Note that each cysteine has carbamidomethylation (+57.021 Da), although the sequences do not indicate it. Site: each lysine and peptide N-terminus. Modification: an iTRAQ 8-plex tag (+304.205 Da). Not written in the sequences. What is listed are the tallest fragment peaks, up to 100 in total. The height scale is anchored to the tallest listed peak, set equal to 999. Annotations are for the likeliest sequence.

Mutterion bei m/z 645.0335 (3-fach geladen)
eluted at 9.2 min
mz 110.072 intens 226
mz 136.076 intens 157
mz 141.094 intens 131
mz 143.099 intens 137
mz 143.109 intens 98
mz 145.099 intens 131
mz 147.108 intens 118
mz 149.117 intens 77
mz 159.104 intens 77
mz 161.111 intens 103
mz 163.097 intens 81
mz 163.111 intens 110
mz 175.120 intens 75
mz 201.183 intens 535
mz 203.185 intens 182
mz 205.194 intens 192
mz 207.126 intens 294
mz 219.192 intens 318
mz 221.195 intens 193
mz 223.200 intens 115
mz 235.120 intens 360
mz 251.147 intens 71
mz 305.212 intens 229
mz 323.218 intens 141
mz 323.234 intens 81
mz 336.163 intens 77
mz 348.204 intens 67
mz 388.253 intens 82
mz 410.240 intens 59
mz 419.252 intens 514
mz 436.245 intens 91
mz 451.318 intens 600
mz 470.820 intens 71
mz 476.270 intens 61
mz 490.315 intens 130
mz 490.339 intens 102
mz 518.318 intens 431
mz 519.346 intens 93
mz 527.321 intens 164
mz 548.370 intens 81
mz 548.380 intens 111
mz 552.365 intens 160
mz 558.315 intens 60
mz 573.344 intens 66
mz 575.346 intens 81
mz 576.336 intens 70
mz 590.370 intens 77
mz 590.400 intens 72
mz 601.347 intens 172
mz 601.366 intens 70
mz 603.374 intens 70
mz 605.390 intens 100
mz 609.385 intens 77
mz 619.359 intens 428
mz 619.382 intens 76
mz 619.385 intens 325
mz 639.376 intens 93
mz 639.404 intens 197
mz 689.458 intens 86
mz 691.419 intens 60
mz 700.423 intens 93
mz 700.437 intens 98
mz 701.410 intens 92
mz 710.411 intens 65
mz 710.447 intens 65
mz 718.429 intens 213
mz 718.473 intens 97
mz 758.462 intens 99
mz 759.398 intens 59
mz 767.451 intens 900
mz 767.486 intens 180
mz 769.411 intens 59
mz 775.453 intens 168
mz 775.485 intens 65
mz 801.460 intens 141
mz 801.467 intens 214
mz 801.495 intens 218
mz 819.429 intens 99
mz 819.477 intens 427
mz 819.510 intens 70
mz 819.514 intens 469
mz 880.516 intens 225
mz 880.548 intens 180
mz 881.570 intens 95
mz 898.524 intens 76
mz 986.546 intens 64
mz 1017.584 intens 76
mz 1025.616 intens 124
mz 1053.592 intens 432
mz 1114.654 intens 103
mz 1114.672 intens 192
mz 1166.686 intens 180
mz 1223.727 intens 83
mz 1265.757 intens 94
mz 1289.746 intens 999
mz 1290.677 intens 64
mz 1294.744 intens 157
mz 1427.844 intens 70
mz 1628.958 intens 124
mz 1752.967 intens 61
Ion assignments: [(110.072, "immonium H"), (305.212, "intact tag"), (348.204, "int. PHL"), (419.252, "b1"), (451.318, "y1"), (490.339, "a2"), (518.318, "b2"), (552.365, "y2"), (601.366, "b3-H2O"), (619.382, "b3"), (639.376, "precursor-NH3+++"), (639.404, "y3"), (700.423, "b4-H2O"), (701.410, "b4-NH3"), (710.447, "y4"), (718.429, "b4"), (767.451, "y5"), (801.467, "b5-H2O"), (819.477, "b5"), (880.548, "y6"), (898.524, "b6-H2O"), (1017.584, "y7"), (1053.592, "b7"), (1114.654, "y8"), (1166.686, "b8"), (1223.727, "b9"), (1294.744, "b10")]
Rank 1: NVTVTPHLGASTK, firm, 99%
Elemental formula: C71[13C]14H145N23[15N]2O25
Precursor mass error: -24.1 ppm
Share of listed intensity explained: 36%
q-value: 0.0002

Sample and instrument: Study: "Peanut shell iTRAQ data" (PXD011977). The specimen is from Arachis hypogaea. Sample details: run type: fraction series; material: shell; extract: high-pH reversed-phase peptide fraction; itraq channels: mixed treatment conditions. Digest: trypsin. Acquisition instrument: TripleTOF 5600.